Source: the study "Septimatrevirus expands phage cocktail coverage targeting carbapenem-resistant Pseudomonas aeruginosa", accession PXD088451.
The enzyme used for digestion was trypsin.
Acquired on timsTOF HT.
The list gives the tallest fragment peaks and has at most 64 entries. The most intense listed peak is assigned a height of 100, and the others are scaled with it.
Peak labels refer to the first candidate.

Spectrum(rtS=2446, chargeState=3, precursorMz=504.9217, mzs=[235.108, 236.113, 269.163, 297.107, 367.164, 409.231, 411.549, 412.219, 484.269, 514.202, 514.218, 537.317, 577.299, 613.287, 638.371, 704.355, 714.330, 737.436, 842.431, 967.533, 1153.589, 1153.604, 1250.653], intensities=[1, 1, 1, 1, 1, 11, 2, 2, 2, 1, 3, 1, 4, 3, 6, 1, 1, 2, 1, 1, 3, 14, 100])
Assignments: 1250.653 (y11) | 409.231 (y3) | 638.371 (y5) | 577.299 (y10 2+) | 1153.589 (y10) | 737.436 (y6) | 484.269 (y8 2+) | 537.317 (y4) | 967.533 (y8) | 269.163 (y4 2+) | 235.108 (a2)
ID: DFPGETEVTKPHR - 99%
Modified residues: none
Molecular formula: C66H101N19O22
Theoretical neutral mass: 1511.7369 Da
Precursor error: +4.2 ppm
Cleavages seen: 7 of 12
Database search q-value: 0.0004
Neutral mass: 1511.743 Da
Peptide ends: one end was not made by the enzyme